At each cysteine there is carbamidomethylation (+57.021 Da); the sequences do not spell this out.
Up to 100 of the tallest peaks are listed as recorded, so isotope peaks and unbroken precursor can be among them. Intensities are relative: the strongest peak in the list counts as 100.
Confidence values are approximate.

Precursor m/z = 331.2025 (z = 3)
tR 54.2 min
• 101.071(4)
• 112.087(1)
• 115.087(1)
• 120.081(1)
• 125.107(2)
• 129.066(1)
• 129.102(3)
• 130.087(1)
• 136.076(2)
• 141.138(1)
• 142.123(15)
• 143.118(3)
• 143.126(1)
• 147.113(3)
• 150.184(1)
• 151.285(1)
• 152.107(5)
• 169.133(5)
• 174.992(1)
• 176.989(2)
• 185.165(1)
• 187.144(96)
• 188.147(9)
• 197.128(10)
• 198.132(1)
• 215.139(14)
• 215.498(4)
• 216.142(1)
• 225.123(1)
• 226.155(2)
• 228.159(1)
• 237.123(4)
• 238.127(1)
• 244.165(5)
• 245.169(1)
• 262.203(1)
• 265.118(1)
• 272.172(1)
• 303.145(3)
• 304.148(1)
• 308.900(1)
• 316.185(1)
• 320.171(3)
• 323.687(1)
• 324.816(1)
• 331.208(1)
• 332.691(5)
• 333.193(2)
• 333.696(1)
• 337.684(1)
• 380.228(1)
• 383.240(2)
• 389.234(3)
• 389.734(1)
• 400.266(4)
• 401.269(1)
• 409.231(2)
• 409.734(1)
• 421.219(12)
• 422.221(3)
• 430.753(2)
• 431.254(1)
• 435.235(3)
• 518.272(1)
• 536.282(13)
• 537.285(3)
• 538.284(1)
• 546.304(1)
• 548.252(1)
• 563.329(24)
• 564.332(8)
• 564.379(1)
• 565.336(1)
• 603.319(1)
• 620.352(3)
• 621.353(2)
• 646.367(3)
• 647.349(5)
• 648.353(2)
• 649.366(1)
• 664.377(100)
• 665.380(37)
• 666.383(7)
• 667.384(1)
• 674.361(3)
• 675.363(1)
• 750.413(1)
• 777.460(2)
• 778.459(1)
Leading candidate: LTITYRPK - very strong, 99%
Theoretical neutral mass: 990.5862 Da
Explained intensity: 80%
Precursor neutral mass: 990.586 Da
Residues the ladder does not order: L1-T2
Fragment matches: 112.087 imm. R-NH3; 129.102 y1-H2O+; 130.087 y1-NH3+; 136.076 imm. Y; 147.113 y1+; 187.144 a2+; 188.147 a2+ isotope; 197.128 b2-H2O+; 198.132 b2-H2O+ isotope; 215.139 b2+; 216.142 b2+ isotope; 226.155 y2-H2O+; 237.123 TY-CO internal; 238.127 TY-CO internal isotope; 244.165 y2+; 245.169 y2+ isotope; 265.118 TY internal; 316.185 TIT internal; 320.171 YR internal; 323.687 y5-H2O++; 380.228 y6-H2O++; 383.240 y3-NH3+; 389.234 y6++; 389.734 y6++ isotope; 400.266 y3+; 401.269 y3+ isotope; 421.219 TYR internal; 422.221 TYR internal isotope; 430.753 y7-H2O++; 431.254 y7-H2O++ isotope; 518.272 TYRP internal; 546.304 y4-NH3+; 563.329 y4+; 564.332 y4+ isotope; 565.336 y4+ 2nd isotope; 646.367 y5-H2O+; 647.349 y5-NH3+; 648.353 y5-NH3+ isotope; 664.377 y5+; 665.380 y5+ isotope; 666.383 y5+ 2nd isotope; 667.384 y5+ 3rd isotope; 777.460 y6+; 778.459 y6+ isotope

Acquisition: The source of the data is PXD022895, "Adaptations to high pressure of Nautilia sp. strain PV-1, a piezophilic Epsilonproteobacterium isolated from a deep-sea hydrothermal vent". The sample was obtained from Nautilia sp. PV-1. Sample conditions: strain: PV-1; material: cells; genome: NZ_CP026530. Enzyme: trypsin. MS instrument: Q Exactive HF.